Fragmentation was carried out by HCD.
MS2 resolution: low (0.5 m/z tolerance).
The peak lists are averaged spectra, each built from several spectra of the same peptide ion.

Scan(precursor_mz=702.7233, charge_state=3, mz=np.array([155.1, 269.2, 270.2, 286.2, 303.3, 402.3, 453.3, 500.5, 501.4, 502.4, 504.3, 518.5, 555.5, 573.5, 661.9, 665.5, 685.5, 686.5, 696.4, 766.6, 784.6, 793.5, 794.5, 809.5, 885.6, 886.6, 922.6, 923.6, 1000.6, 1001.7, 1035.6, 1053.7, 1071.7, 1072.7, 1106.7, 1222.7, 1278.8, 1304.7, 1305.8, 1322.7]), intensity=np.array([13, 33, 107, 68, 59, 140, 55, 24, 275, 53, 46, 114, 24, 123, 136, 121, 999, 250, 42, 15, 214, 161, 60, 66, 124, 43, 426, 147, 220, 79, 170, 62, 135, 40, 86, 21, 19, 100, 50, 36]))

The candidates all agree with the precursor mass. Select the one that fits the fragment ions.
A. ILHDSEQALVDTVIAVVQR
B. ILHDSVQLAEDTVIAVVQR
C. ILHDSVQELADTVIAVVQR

Choice C (ILHDSVQELADTVIAVVQR). The matched b and y ions number 12 for A, 14 for B and 17 for C.

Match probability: 99%
Matched peaks: 286.2: y2-NH3 | 303.3: y2 | 402.3: y3 | 501.4: y4 | 502.4: y4 isotope | 518.5: b9++ | 555.5: y5-NH3 | 661.9: b12++ | 665.5: b6 | 685.5: y6 | 686.5: y6 isotope | 766.6: y7-H2O | 784.6: y7 | 793.5: b7 | 885.6: y8 | 886.6: y8 isotope | 922.6: b8 | 923.6: b8 isotope | 1000.6: y9 | 1001.7: y9 isotope | 1035.6: b9 | 1053.7: y10-H2O | 1071.7: y10 | 1072.7: y10 isotope | 1106.7: b10 | 1304.7: b12-H2O | 1305.8: b12-H2O isotope | 1322.7: b12